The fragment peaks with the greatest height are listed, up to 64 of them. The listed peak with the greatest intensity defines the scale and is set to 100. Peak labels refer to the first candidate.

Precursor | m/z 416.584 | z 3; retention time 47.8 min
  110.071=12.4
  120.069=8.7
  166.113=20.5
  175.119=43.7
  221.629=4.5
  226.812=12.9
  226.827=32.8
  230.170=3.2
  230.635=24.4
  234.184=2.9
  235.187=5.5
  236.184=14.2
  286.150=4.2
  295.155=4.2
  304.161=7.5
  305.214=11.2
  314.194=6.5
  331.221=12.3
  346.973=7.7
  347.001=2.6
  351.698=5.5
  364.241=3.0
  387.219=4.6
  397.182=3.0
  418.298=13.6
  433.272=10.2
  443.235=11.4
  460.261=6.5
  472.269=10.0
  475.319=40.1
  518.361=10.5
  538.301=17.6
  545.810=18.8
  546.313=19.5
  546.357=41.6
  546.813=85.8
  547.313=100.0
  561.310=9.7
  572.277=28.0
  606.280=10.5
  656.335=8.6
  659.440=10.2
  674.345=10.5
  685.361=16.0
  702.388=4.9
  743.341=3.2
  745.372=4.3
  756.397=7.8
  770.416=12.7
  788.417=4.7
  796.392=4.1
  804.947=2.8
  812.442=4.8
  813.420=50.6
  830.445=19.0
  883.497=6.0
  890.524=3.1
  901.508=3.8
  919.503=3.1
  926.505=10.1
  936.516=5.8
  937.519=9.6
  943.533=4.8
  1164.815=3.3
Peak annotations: 813.420 y7-NH3; 175.119 y1; 546.357 b3; 475.319 b2; 572.277 y4-NH3; 230.635 y3^2; 166.113 y2^2; 830.445 y7; 685.361 y5-NH3; 418.298 b1; 331.221 y2; 443.235 y3-NH3; 305.214 intact tag; 518.361 a3; 659.440 b4; 756.397 y6-NH3; 460.261 y3; 314.194 y2-NH3; 351.698 y5^2; 702.388 y5; 812.442 y7-H2O; 387.219 y6^2; 221.629 y3-H2O^2; 295.155 y4^2; 286.150 y4-H2O^2
Candidates:
1) (+304.21)-LGALEERR (99%)
Molecular formula: C47[13C]7H95N15[15N]2O16; Explained intensity: 45%; Bond coverage: 7 of 7

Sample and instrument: The peptides come from proteins digested with trypsin. What were the spectra measured on? Orbitrap Fusion Lumos.